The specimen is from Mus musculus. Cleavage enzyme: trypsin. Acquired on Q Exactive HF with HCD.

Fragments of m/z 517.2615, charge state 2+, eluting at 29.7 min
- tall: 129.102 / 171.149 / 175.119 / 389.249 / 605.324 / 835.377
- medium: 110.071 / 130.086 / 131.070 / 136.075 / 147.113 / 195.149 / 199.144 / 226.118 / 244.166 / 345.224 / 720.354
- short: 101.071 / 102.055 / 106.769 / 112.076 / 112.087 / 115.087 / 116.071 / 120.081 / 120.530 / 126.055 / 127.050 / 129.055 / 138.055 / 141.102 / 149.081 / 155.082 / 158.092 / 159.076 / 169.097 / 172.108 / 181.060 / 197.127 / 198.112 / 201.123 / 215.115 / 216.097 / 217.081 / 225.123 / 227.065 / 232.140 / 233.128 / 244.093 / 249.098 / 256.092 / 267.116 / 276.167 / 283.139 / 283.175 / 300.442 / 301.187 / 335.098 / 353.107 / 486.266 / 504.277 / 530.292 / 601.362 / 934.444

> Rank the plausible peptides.
#1 VVDDTN[Deamidated]ITR, 99%

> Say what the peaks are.
112.087 → imm. R-NH3
158.092 → y1-NH3
171.149 → a2
175.119 → y1
199.144 → b2
217.081 → DT internal
276.167 → y2
389.249 → y3
486.266 → y4-H2O
504.277 → y4
605.324 → y5
720.354 → y6
835.377 → y7
934.444 → y8

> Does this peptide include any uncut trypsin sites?
None present.

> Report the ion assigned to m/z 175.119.
m/z 175.119 is assigned as y1, that is, the last residue (R), charge 1+.